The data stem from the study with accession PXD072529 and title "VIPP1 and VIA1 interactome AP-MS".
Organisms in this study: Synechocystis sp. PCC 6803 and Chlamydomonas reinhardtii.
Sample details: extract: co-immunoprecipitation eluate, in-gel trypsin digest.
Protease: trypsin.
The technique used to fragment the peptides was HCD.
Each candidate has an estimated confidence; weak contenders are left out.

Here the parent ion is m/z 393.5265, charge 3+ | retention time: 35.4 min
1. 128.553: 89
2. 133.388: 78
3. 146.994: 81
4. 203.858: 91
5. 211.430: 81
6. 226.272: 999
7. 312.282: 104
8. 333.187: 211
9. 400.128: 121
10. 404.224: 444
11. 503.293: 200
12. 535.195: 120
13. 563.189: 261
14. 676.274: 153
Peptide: M(ox)HDYLVATGR (near certain)
Modified residues: oxidation on M1
Elemental formula: C50H79N15O16S
Calculated mass: 1177.5550 Da
Mass error: +2.3 ppm
Bonds covered: 5 of 9
Measured neutral mass: 1177.558 Da
Ions assigned: 333.187 (y3), 404.224 (y4), 503.293 (y5), 400.128 (b3), 563.189 (b4), 676.274 (b5), 535.195 (a4)